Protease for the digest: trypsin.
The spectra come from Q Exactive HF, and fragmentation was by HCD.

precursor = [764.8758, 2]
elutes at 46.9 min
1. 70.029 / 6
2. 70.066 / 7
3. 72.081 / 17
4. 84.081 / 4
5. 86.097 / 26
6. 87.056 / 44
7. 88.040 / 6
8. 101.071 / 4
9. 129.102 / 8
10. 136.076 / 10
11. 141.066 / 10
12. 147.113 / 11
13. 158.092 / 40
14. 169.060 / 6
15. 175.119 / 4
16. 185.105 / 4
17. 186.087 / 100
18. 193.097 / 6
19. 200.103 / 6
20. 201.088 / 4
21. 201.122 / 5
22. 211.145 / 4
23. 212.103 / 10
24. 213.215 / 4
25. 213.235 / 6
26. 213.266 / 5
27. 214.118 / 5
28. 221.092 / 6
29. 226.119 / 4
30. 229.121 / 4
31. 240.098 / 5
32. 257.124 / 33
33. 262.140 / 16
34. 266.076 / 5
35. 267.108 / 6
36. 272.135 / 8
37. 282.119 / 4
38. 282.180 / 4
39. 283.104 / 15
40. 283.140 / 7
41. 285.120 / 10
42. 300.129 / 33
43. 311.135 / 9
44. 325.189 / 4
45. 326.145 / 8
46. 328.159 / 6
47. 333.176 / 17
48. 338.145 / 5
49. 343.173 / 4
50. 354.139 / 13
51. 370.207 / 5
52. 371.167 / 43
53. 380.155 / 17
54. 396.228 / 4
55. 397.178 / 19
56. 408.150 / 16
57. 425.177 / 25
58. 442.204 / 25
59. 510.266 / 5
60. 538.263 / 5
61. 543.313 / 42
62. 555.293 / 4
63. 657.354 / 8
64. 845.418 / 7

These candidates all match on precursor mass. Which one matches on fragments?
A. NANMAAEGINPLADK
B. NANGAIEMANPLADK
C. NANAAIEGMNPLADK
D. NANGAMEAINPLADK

C

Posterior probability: 99%
Interpreted peaks: 147.113 -> y1+ +K, 262.140 -> y2+ +D, 333.176 -> y3+ +A, 543.313 -> y5+ +PL, 657.354 -> y6+ +N, 845.418 -> y8+ +GM, 186.087 -> b2+ +NA, 300.129 -> b3+ +N, 371.167 -> b4+ +A, 442.204 -> b5+ +A, 555.293 -> b6+ +I, 129.102 -> y1-H2O+, 169.060 -> b2-NH3+, 282.119 -> b3-H2O+, 283.104 -> b3-NH3+, 354.139 -> b4-NH3+, 425.177 -> b5-NH3+, 538.263 -> b6-NH3+, 87.056 -> a1+, 158.092 -> a2+, 272.135 -> a3+, 343.173 -> a4+, 211.145 -> internal PL, 212.103 -> internal NP, 257.124 -> internal ANA, 282.180 -> internal PLA, 325.189 -> internal NPL, 328.159 -> internal ANAA, 370.207 -> internal NAAI, 70.066 -> Imm-P, 84.081 -> Imm-K-NH3, 86.097 -> Imm-L/I, 88.040 -> Imm-D